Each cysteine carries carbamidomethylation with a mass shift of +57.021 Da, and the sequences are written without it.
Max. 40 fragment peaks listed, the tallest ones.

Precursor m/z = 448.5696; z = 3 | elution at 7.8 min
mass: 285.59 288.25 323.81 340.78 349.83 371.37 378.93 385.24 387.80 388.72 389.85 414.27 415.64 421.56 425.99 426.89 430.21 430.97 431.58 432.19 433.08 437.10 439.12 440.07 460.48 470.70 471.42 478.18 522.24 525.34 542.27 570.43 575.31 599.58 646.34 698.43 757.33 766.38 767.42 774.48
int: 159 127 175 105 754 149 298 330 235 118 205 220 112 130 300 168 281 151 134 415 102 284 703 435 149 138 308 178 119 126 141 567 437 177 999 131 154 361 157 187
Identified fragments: 460.48 [y4+], 575.31 [y5+], 288.25 [y5++], 646.34 [y6+], 323.81 [y6++], 774.48 [y7+], 387.80 [y7++], 471.42 [b4+], 570.43 [b5+], 698.43 [b6+], 349.83 [b6++], 385.24 [b7++], 599.58 [b11++], 371.37 [y3-H2O+]
Plausible peptides:
1) NKEVVQADAQNK (99%)
Precursor error: +2.1 ppm; Cleavages seen: 6 of 11; Source protein: Clostridial hydrophobic W (FXB42_07820, A0A5D0WNU2); Measured neutral mass: 1342.687 Da; Order not shown by the fragments: N1-V4, A9-N11

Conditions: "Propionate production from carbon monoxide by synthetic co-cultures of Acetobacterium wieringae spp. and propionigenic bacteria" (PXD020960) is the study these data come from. The study covers Acetobacterium wieringae and Anaerotignum neopropionicum DSM 3847. Sample conditions: strain: Acetobacterium wieringae strain JM + Anaerotignum neopropionicum DSM 3847; material: cell pellet; treatment: carbon monoxide with 20 mM acetate; medium: basal medium with 1 mM formate, 0.1 g/L yeast extract, 20 mM acetate, CO/N2/CO2 (50:30:20) headspace; time: day 4; extract: SDS lysate, in-gel trypsin digest; fraction: gel slice 2. Proteins were proteolysed with trypsin. Note that the data were acquired on LTQ Orbitrap with CID fragmentation. Fragment m/z values are accurate only to about 0.5.